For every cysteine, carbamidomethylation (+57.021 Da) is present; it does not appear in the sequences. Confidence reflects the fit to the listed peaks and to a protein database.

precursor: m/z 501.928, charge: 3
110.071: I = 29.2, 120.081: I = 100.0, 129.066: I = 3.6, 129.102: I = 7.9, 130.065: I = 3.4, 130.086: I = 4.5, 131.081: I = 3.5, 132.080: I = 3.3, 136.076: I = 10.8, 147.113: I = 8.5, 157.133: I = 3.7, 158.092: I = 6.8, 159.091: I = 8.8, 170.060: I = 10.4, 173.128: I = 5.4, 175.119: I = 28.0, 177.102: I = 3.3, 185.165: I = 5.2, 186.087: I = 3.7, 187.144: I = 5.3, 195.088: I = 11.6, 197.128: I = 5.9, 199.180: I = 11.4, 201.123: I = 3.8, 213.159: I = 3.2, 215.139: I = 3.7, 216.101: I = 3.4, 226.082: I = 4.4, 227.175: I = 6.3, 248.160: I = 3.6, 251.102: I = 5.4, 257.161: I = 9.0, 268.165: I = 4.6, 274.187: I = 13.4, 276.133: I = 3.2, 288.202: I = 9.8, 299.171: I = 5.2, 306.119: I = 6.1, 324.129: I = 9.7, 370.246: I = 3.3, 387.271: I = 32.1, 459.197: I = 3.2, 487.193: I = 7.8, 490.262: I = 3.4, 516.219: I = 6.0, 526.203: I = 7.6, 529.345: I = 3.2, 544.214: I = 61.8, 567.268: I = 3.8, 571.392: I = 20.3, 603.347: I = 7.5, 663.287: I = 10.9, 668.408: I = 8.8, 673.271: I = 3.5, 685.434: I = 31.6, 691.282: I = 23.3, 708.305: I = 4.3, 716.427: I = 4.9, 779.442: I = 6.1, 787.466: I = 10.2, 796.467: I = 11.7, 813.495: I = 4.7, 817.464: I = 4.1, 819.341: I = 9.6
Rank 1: HGEYGFQNALIVR [99%]
Modifications: none
Elemental formula: C68H102N20O19
Monoisotopic mass: 1502.7630 Da
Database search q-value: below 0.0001
Observed mass: 1502.762 Da
Fragment annotation: 175.119 is y1, 274.187 is y2, 387.271 is y3, 571.392 is y5, 685.434 is y6, 813.495 is y7, 195.088 is b2, 324.129 is b3, 487.193 is b4, 544.214 is b5, 691.282 is b6, 819.341 is b7, 158.092 is y1-NH3, 257.161 is y2-NH3, 370.246 is y3-NH3, 668.408 is y6-NH3, 796.467 is y7-NH3, 306.119 is b3-H2O, 526.203 is b5-H2O, 673.271 is b6-H2O, 459.197 is a4, 516.219 is a5, 663.287 is a6, 185.165 is int(IV-CO), 186.087 is int(NA), 199.180 is int(LI-CO), 213.159 is int(IV), 227.175 is int(LI), 276.133 is int(FQ), 299.171 is int(NAL), 110.071 is H immonium, 120.081 is F immonium, 136.076 is Y immonium

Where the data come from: Sample from Ovis aries. Label-free shotgun proteomics of sperm from tropically adapted hair rams classified as high or low semen freezability based on the loss of post-thaw motility. Each ram contributed two pooled sperm samples, from odd- and even-numbered collection days, each run in technical duplicate. The aim was to find proteins linked to sperm cryotolerance. Washed sperm lysed in urea buffer, acetone-precipitated, reduced with DTT, alkylated with iodoacetamide, trypsin digested, C18 desalted; nano-UHPLC C18 with 170 min gradient, Q Exactive Plus, positive-mode DDA top-20 HCD, technical duplicates. Sample conditions: strain: hair sheep. For digestion, trypsin was used. Measured on Q Exactive Plus.